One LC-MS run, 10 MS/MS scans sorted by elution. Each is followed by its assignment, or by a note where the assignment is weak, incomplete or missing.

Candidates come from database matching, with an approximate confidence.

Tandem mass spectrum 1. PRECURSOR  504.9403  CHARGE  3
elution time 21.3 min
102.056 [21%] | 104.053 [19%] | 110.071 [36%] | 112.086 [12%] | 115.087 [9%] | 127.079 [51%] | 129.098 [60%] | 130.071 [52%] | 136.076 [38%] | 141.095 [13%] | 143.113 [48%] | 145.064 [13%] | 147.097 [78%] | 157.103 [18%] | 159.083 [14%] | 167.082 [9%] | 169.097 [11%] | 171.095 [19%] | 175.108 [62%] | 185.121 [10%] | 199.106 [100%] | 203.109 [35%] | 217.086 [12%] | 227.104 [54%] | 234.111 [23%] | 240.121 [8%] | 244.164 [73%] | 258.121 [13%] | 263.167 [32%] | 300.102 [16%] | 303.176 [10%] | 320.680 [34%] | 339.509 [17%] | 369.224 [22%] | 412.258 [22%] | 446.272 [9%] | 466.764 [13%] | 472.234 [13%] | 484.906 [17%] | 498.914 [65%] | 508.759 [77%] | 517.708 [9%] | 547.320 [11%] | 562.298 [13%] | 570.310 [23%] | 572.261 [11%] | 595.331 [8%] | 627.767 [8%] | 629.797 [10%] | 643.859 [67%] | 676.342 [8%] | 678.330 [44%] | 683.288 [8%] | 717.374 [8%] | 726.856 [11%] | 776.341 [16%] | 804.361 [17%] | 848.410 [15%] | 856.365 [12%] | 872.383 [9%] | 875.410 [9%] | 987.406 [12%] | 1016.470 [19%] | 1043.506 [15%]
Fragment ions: 102.056 E immonium, 104.053 M immonium, 112.086 R-NH3 immonium, 320.680 y6^2, 717.374 b6
Shortlist:
* TRMQSLRPEPAAR [45%]

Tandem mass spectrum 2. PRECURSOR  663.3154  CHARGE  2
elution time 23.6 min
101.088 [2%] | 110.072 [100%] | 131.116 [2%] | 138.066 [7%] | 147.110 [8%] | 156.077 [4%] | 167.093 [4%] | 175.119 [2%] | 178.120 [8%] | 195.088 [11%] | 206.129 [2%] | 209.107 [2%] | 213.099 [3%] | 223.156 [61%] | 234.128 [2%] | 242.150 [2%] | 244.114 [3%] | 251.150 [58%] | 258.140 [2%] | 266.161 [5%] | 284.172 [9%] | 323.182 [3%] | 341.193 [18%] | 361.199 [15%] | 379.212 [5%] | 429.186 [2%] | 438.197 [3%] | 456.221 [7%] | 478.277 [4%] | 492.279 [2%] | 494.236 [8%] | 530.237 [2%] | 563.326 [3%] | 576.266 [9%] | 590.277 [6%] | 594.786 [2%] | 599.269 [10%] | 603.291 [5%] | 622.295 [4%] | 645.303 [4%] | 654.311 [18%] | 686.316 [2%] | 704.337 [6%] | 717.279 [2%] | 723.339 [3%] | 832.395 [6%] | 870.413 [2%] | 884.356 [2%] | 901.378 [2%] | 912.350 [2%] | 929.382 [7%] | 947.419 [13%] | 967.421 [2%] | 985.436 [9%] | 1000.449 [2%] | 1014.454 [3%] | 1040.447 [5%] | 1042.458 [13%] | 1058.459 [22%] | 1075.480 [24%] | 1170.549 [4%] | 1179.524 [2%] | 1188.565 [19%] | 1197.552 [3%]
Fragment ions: none
Shortlist: unidentified

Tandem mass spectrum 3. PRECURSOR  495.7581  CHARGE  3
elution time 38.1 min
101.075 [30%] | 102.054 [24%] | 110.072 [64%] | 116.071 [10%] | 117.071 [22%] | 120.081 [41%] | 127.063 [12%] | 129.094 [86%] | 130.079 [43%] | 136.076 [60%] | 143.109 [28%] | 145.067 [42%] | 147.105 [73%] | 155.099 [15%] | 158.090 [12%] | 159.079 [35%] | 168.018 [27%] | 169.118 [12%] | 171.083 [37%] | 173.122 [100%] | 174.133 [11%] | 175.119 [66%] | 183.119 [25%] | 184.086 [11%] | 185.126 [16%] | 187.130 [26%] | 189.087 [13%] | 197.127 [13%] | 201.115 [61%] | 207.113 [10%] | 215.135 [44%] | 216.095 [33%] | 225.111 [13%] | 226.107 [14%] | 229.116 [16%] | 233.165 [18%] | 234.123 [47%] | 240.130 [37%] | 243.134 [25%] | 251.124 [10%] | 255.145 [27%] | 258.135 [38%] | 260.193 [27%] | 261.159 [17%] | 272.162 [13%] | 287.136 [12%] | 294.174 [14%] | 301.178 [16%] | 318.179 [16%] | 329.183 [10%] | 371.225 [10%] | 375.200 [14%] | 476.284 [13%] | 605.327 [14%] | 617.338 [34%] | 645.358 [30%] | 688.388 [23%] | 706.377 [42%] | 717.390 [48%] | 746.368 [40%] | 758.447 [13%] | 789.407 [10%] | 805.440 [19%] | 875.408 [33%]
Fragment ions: none
Shortlist: no peptide assigned

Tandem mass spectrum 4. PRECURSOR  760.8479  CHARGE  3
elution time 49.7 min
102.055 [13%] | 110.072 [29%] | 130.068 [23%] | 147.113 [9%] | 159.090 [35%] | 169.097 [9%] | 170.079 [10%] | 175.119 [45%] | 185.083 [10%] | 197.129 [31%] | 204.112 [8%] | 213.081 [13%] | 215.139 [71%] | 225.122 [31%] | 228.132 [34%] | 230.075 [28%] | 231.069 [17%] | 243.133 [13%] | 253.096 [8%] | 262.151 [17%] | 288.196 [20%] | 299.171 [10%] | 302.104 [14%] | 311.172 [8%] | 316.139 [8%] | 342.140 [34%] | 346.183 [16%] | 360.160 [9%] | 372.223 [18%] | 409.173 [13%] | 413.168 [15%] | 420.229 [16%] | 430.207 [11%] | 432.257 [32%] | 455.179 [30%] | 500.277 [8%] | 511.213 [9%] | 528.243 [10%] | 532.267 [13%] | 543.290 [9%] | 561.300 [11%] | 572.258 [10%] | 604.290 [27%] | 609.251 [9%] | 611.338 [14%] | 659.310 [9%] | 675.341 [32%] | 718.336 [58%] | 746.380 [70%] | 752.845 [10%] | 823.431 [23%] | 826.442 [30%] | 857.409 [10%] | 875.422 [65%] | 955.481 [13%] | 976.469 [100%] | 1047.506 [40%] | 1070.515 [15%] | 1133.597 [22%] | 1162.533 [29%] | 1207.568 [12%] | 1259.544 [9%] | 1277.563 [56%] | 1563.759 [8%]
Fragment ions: none
Shortlist: no peptide assigned

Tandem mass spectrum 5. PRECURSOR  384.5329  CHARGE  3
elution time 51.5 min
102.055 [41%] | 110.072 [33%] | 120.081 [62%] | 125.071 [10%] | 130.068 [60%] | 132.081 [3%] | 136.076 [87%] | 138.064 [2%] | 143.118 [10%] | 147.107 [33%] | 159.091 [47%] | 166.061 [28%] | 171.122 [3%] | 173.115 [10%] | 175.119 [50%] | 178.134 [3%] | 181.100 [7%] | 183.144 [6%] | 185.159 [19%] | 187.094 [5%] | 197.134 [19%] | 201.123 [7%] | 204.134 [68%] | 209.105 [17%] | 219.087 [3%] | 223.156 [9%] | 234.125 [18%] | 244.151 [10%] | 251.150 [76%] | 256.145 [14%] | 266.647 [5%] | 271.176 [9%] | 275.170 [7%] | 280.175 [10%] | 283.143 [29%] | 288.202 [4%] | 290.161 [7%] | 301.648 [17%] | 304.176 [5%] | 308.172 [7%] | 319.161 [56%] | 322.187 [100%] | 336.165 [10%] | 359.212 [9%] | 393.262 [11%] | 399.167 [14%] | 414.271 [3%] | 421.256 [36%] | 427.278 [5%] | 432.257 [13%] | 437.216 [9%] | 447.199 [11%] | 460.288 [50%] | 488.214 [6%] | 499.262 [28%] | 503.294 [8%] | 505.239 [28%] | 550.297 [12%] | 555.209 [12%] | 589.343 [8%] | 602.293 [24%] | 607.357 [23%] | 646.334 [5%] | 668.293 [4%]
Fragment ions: 102.055 E immonium, 110.072 H immonium, 159.091 W immonium, 204.134 y2, 223.156 a2, 251.150 b2, 266.647 b5-H2O^2, 301.648 y5^2, 304.176 b3-H2O, 308.172 HAV internal, 319.161 y3, 322.187 b3, 393.262 a4, 399.167 PWD internal, 421.256 b4, 437.216 HAVE internal, 488.214 y4-NH3, 505.239 y4, 550.297 b5, 602.293 y5
Shortlist:
* IHAVEPWDGK [98%]
Mods: none
Precursor error: -0.2 ppm
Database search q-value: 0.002
Stretches of unproven order: I1-H2, G9-K10

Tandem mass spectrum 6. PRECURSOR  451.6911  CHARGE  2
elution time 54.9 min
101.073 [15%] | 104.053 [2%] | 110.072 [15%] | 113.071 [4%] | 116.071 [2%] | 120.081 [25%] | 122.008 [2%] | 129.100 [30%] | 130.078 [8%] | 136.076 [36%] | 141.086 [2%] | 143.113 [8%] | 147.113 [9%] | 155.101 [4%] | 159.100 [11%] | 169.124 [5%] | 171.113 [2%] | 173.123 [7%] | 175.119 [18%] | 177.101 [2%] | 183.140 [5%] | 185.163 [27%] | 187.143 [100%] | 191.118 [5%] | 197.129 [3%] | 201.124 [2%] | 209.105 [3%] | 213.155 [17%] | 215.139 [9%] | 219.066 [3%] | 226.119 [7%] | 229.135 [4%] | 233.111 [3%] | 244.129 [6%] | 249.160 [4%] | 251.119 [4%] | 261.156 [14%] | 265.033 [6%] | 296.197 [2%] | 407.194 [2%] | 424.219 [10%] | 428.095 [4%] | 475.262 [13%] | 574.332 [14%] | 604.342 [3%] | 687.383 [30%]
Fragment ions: 136.076 Y immonium, 147.113 y1, 187.143 a2, 197.129 b2-H2O, 215.139 b2, 244.129 y2-NH3, 261.156 y2, 407.194 y3-NH3, 424.219 y3, 428.095 C[Methylthio]DY internal
Shortlist:
* TLC[Methylthio]DYNK [25%]

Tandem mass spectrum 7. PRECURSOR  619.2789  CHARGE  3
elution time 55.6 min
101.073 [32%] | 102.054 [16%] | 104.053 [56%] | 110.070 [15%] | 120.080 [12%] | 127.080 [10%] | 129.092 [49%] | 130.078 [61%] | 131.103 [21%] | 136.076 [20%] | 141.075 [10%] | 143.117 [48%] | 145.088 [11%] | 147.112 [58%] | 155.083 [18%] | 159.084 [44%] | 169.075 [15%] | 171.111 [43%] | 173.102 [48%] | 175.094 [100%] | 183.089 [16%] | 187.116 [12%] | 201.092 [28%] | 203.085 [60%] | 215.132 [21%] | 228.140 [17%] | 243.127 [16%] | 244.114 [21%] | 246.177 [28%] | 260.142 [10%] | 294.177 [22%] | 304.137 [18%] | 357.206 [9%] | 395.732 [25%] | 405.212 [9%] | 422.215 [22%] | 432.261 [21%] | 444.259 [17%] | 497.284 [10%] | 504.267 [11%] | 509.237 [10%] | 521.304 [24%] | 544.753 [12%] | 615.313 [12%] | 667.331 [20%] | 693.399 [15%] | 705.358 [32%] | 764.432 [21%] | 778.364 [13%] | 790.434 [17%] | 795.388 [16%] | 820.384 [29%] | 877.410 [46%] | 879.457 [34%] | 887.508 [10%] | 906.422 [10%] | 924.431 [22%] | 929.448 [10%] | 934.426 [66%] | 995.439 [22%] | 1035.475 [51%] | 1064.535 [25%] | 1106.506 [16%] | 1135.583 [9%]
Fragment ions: none
Shortlist: unknown

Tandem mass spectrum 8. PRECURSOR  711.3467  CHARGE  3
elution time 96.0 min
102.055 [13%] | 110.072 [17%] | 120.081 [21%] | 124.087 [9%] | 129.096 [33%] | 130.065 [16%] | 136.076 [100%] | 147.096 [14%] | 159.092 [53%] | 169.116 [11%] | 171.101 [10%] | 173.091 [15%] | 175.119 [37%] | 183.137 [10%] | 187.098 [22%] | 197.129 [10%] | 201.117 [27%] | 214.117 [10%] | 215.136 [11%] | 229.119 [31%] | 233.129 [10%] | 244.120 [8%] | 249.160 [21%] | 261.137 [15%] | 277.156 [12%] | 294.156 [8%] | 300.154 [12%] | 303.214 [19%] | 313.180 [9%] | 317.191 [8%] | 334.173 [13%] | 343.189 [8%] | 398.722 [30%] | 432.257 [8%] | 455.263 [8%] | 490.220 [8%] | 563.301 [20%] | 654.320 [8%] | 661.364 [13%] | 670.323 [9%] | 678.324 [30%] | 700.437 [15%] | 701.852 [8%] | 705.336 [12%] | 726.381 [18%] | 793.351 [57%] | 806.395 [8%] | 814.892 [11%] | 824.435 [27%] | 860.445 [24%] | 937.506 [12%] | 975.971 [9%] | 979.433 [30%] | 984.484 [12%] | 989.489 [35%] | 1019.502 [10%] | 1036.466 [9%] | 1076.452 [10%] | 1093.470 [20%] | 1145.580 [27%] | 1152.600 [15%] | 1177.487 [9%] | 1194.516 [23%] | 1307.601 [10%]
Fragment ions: none
Shortlist: no confident match

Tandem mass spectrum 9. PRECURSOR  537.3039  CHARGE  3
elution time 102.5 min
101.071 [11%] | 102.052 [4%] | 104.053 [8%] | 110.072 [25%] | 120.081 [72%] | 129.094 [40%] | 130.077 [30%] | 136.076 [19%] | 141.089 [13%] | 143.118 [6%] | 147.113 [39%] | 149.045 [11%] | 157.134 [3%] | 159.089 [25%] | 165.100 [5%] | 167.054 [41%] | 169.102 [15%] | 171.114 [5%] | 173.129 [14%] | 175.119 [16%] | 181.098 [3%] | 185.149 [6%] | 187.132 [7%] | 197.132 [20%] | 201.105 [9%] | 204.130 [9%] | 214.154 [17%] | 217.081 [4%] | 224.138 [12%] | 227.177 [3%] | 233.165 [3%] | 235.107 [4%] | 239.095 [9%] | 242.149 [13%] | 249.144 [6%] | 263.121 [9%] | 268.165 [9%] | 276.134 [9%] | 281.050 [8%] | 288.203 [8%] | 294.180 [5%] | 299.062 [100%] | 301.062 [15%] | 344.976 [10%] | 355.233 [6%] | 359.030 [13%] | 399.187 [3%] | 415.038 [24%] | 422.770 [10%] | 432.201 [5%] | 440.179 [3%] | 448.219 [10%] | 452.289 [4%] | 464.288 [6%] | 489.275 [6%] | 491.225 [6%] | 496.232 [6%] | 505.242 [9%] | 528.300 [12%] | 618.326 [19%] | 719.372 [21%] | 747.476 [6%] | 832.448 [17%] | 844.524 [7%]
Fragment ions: none
Shortlist: no reliable match

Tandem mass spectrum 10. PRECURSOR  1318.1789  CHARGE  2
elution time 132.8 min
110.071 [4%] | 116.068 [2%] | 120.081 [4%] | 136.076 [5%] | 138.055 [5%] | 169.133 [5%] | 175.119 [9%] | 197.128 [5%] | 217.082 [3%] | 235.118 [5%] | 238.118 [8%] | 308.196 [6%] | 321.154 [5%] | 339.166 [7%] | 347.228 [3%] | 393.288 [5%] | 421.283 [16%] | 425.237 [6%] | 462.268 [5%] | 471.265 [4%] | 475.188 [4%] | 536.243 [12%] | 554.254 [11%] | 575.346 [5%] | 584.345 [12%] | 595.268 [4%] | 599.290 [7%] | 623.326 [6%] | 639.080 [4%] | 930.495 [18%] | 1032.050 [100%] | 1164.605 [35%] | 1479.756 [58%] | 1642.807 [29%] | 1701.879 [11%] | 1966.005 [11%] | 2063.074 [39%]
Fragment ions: none
Shortlist: not identified

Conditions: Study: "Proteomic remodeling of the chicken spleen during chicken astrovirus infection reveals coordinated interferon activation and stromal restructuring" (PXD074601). Sample origin: Gallus gallus. The study asks how chicken astrovirus infection, linked to white chick syndrome, changes the spleen proteome. Twenty-one-day-old specific-pathogen-free White Leghorn chickens were orally infected with the virus or given PBS, and spleens taken 4 days later were compared by label-free quantitative proteomics and integrated with earlier RNA-seq data. The sample: strain: specific-pathogen-free White Leghorn; material: spleen; time: 4 days post-infection. Proteolysis was carried out with trypsin. Data acquired on Q Exactive.